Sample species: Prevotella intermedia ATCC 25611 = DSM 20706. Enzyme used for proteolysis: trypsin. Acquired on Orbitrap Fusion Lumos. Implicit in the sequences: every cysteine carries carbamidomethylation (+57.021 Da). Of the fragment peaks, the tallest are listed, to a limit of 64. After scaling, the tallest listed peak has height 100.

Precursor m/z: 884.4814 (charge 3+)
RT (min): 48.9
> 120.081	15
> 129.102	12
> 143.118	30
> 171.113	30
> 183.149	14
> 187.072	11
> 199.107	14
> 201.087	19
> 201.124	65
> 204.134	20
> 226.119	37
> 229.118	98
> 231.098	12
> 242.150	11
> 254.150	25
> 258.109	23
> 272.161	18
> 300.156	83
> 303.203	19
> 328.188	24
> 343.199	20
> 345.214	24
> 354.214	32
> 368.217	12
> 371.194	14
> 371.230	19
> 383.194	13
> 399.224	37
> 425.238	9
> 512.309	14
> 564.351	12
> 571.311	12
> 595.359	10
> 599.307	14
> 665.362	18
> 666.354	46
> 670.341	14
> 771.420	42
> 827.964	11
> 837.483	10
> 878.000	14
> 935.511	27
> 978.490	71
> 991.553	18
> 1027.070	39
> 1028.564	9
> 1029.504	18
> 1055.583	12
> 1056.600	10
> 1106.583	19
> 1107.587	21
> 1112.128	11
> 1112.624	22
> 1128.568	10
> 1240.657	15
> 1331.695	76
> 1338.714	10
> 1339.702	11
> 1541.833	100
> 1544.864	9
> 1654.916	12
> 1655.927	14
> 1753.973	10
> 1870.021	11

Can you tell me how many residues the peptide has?
26 amino acid residues.

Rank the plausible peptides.
VEAEGIAIDVLPLPQKPTDFSGAVGK
ID confidence: 99%
Could also be: none in contention

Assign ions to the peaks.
{"204.134": "y2", "303.203": "y3", "665.362": "y7", "978.490": "y10", "1106.583": "y11", "1331.695": "y13", "666.354": "y13++", "1541.833": "y15", "771.420": "y15++", "1654.916": "y16", "827.964": "y16++", "1753.973": "y17", "991.553": "y19++", "1027.070": "y20++", "1112.128": "y22++", "229.118": "b2", "300.156": "b3", "599.307": "b6", "670.341": "b7", "837.483": "b16++", "129.102": "y1-H2O", "1655.927": "b16-H2O", "201.124": "a2", "272.161": "a3", "571.311": "a6", "143.118": "internal GI-CO", "171.113": "internal GI", "187.072": "internal EG", "199.107": "internal PT", "201.087": "internal EA", "226.119": "internal PQ", "242.150": "internal GIA", "258.109": "internal AEG", "328.188": "internal IDV", "354.214": "internal PQK", "371.194": "internal AEGI", "399.224": "internal AIDV", "425.238": "internal DVLP", "564.351": "internal PLPQK", "120.081": "imm. F", "1107.587": "y11 iso1", "1112.624": "y22++ iso1"}

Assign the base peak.
Peak at m/z 1541.833, assigned y15: the last 15 residues (PLPQKPTDFSGAVGK), charge 1+.

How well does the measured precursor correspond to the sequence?
Theory gives m/z 884.4812; the error is then +0.2 ppm.

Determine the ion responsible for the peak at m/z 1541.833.
m/z 1541.833 is due to y15, that is, the last 15 residues (PLPQKPTDFSGAVGK), charge 1+.